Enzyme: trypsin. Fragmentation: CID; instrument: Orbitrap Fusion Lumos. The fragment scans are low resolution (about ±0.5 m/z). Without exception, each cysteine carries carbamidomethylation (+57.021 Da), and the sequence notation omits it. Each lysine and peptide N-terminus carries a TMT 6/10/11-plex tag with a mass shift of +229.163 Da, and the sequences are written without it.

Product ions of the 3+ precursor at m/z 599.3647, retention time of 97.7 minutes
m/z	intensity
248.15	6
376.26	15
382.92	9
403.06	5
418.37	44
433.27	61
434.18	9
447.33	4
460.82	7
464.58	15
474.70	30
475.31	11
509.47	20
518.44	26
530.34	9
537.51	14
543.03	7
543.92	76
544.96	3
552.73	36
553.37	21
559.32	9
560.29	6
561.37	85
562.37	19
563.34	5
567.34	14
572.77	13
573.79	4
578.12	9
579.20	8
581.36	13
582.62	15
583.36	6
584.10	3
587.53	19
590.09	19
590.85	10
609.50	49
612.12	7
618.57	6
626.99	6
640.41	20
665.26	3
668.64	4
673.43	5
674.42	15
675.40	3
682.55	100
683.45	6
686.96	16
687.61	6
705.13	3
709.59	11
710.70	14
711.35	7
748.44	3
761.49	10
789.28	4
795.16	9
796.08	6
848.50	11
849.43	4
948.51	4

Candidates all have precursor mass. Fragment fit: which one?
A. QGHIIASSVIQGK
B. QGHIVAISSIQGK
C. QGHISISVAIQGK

B: QGHIVAISSIQGK.

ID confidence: high
Annotation:
376.26  y1
433.27  y2
561.37  y3
674.42  y4
761.49  y5
848.50  y6
665.26  b4
382.92  b5 2+
418.37  b6 2+
948.51  b7
518.44  b8 2+
618.57  b10 2+
682.55  b11 2+
509.47  b8-H2O 2+
552.73  b9-H2O 2+
609.50  b10-H2O 2+
673.43  b11-H2O 2+
434.18  y2 13C
562.37  y3 13C
675.40  y4 13C
849.43  y6 13C